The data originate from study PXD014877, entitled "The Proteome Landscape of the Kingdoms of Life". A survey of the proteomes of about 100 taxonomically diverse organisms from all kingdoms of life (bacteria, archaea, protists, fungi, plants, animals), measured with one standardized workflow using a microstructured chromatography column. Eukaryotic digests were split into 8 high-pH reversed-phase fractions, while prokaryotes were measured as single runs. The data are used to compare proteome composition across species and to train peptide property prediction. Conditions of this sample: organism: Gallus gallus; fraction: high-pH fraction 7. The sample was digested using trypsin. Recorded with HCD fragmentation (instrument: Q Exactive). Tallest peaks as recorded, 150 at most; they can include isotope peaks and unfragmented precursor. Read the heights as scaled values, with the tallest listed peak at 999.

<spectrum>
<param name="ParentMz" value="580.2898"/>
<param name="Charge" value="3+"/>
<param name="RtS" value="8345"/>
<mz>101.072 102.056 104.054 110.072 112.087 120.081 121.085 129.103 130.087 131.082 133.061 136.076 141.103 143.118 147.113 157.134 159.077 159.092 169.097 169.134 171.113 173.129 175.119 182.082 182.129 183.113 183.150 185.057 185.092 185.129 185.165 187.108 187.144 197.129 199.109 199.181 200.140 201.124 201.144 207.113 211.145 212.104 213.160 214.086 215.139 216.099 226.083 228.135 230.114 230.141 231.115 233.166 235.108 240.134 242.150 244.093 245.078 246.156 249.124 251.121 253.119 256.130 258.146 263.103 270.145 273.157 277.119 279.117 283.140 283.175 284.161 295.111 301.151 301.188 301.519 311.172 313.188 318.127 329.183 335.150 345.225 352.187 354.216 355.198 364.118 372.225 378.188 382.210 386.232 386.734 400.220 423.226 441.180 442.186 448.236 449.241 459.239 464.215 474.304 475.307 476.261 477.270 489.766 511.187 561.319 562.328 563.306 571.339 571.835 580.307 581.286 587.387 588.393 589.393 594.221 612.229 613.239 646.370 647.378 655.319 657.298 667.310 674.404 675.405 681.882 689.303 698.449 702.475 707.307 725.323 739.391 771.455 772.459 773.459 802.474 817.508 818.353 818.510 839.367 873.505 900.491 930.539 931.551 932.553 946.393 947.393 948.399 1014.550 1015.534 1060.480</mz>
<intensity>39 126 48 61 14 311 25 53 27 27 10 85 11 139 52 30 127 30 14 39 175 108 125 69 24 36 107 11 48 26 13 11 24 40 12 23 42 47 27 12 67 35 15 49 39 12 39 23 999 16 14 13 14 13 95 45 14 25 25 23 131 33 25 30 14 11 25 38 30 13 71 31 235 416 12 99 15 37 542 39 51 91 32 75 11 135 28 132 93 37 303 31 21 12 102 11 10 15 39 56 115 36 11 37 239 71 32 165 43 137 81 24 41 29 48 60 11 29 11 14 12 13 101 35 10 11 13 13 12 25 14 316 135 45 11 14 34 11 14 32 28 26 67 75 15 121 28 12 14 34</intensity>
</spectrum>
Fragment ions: y1 +R (175.119), y2 +C(cam) (335.150), y3 +L (448.236), y4 +L (561.319), y5 +I (674.404), y6 +P (771.455), y6²⁺ (386.232), y7 +E (900.491), y8 +N (1014.550), b2 +FM(ox) (295.111), b4 +TD (511.187), b5 +T (612.229), b6 +I (725.323), b7 +N (839.367), y2-NH3 (318.127), b2-CH4SO (231.115), b5-H2O (594.221), b6-H2O (707.307), immonium E (102.056), immonium M (104.054), immonium R-NH3 (112.087), immonium F (120.081), immonium F 13C (121.085), y6²⁺ 13C (386.734), y3 13C (449.241), y5 13C (675.405), y6 13C (772.459), y6 13C2 (773.459)
Match: FM(ox)TDTINEPILLC(cam)R
Estimated confidence: firm
Other possibilities: none
Modifications: oxidation on M2 and carbamidomethylation on C13
Calculated mass: 1737.8430 Da
Cleavages seen: 11 of 13
Observed mass: 1737.848 Da
Order taken from the database: F1-M2, T3-D4